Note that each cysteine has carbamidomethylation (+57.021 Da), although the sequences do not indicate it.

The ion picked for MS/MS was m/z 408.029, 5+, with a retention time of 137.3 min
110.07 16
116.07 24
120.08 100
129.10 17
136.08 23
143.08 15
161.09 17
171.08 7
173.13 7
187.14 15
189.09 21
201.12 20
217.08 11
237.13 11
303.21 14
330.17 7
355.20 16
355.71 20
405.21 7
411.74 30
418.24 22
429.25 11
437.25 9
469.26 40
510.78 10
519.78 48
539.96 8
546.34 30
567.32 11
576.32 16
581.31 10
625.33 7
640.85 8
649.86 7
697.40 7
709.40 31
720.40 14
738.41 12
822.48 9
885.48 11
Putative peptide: STLVHSLFLTDLYKDRK [confident, 99%]
Modified residues: none; Explained intensity: 85%; Bonds covered: 11 of 16; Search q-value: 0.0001; Species: Homo sapiens
Fragment ions:
m/z 120.08: imm F
m/z 519.78: y8 2+
m/z 469.26: y7 2+
m/z 709.40: y5
m/z 411.74: y6 2+
m/z 546.34: y4
m/z 136.08: imm Y
m/z 418.24: y3
m/z 189.09: b2
m/z 201.12: int SL
m/z 129.10: y1-H2O
m/z 161.09: a2
m/z 110.07: imm H
m/z 355.20: y5 2+
m/z 576.32: y9 2+
m/z 720.40: b7-H2O
m/z 303.21: y2
m/z 738.41: b7
m/z 885.48: b8
m/z 567.32: y9-H2O 2+
m/z 237.13: int VH
m/z 217.08: int TD
m/z 510.78: y8-H2O 2+
m/z 822.48: y6
m/z 437.25: int LVHS
m/z 640.85: y10-H2O 2+
m/z 625.33: b6
m/z 649.86: y10 2+
m/z 697.40: y11-H2O 2+
m/z 330.17: int LTD
m/z 173.13: int SL-CO
m/z 171.08: b2-H2O

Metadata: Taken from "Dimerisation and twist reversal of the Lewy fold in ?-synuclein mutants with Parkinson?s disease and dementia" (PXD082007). The sample comes from Homo sapiens. Sarkosyl-insoluble pellets dissolved in hexafluoroisopropanol, dried, reduced/alkylated in urea, digested with Lys-C then trypsin, desalted on C18/Poros R3 stage tips; label-free LC-MS/MS on Q Exactive Plus Orbitrap. Conditions of this sample: material: brain; extract: sarkosyl-insoluble fraction; method: label-free LC-MS/MS, Q Exactive Plus. Digestion was done with trypsin. Fragmentation | HCD.